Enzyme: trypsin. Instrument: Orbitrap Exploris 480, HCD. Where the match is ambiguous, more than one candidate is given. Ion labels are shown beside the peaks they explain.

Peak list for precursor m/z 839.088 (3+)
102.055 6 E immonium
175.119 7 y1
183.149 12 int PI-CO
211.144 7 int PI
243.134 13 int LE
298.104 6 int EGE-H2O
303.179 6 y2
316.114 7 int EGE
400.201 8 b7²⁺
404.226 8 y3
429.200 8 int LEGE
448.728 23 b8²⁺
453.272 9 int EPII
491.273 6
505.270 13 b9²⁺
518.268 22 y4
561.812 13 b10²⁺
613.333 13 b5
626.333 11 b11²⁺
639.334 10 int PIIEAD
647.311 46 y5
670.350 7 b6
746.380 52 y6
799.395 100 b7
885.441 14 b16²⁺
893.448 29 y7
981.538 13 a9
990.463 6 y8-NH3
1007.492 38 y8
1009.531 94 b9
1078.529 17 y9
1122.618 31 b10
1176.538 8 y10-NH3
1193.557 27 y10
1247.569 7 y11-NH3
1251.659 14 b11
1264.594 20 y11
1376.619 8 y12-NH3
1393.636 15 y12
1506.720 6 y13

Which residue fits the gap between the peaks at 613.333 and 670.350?
The peaks are 57.017 apart, matching glycine (G) with residue mass 57.021.

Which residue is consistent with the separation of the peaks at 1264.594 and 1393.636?
Here the gap is 129.042, a match for glutamate (E) with its residue mass of 129.043.

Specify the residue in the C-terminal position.
R, that is, arginine.

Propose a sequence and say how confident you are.
RVDLEGEPIIEADANFVENTQR, almost certain

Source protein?
Multifunctional fusion protein (fabZ, F0RCQ3, Cellulophaga lytica), residues 46 to 67.

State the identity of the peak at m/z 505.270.
The peak at m/z 505.270 is the ion b9²⁺, which here means the first 9 residues (RVDLEGEPI), charge 2+.

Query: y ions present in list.
y1, y2, y3, y4, y5, y6, y7, y8, y9, y10, y11, y12 and y13.